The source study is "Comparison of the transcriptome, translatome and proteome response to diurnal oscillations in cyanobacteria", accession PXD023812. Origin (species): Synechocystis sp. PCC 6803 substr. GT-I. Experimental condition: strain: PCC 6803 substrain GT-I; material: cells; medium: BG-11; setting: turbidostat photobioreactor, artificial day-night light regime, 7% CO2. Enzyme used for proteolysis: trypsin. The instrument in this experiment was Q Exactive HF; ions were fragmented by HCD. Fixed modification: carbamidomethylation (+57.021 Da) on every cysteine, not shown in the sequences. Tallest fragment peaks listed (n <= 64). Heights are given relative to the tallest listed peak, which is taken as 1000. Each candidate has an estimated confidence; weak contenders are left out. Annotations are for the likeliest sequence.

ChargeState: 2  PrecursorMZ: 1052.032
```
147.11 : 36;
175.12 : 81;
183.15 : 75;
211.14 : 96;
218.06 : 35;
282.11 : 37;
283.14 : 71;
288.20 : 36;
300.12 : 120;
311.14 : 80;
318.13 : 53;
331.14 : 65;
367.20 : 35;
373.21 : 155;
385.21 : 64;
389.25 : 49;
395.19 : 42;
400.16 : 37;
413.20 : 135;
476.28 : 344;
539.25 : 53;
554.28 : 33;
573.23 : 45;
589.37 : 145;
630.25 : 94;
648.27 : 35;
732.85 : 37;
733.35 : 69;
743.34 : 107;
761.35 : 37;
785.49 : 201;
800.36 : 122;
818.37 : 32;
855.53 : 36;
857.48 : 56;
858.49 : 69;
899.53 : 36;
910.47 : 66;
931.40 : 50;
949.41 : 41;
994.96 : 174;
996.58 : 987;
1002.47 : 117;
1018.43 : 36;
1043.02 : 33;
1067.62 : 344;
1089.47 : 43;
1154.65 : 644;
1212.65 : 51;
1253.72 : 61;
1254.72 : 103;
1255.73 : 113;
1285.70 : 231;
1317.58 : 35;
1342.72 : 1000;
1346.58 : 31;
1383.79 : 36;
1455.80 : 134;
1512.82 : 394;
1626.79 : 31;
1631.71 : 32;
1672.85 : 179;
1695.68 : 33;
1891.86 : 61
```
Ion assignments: y_1 at 175.12; int. CG at 218.06; y_2 at 288.20; b_3-H2O at 300.12; b_3 at 318.13; int. LCG at 331.14; y_3 at 389.25; b_4-H2O at 413.20; y_4 at 476.28; b_5-H2O at 573.23; y_5 at 589.37; b_6-H2O at 630.25; b_6 at 648.27; a_7 at 733.35; b_7-H2O at 743.34; b_7 at 761.35; y_7 at 785.49; b_8-H2O at 800.36; b_8 at 818.37; y_8 at 899.53; b_9-H2O at 931.40; b_9 at 949.41; y_9 at 996.58; b_10-H2O at 1018.43; parent-H2O^2+ at 1043.02; y_10 at 1067.62; b_11-H2O at 1089.47; y_11 at 1154.65; y_12 at 1285.70; y_13 at 1342.72; y_14 at 1455.80; y_15 at 1512.82; y_16 at 1672.85
Possible peptides:
#1 ETSLCGLGMSAPNPVISTLR [0.99]
Mods: only the fixed ones
Molecular formula: C88H151N25O30S2
Calculated monoisotopic mass: 2102.0500 Da
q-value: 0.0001
Protein: Hydrogenase subunit (hoxF, P74024)
Residues: 502-521
Protein's organism: Synechocystis sp.
Precursor neutral mass: 2102.049 Da
Order not shown by the fragments: E1-S3, P14-V15